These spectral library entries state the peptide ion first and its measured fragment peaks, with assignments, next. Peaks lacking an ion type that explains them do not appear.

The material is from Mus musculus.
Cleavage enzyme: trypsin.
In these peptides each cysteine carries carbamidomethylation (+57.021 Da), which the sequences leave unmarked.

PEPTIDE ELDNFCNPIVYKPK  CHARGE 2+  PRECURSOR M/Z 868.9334
340.146 4 b3-H2O
372.262 1 y3
535.320 2 y4
601.251 4 b5-H2O
619.272 3 b5
634.395 3 y5
690.357 2 y11²⁺
893.341 4 b7
958.570 4 y8
990.396 1 b8
1493.720 6 b12
1736.860 100 parent
Confidence in the match: very high, 99%